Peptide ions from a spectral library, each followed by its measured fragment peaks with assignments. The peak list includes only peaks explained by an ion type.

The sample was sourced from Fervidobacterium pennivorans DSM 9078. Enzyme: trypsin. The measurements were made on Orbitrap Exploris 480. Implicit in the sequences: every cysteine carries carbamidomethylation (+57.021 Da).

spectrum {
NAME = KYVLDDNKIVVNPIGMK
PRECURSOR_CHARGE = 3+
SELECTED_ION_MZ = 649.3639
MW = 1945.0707
{129.102, 100} [y1-H2O]
{130.087, 4} [y1-NH3]
{136.075, 10} [imm(Y)]
{147.113, 9} [y1]
{275.138, 4} [b2-NH3]
{292.165, 4} [b2]
{335.174, 10} [y3]
{391.234, 6} [b3]
{504.317, 5} [b4]
{545.310, 20} [y5]
{619.347, 4} [b5]
{659.353, 12} [y6]
{734.369, 5} [b6]
{758.422, 17} [y7]
{778.431, 4} [y14 2+]
{827.961, 3} [y15 2+]
{828.460, 5} [y15 2+ M+1]
{848.413, 5} [b7]
{857.490, 37} [y8]
{909.495, 3} [y16 2+]
{970.576, 17} [y9]
{976.505, 8} [b8]
}
Confidence: 99%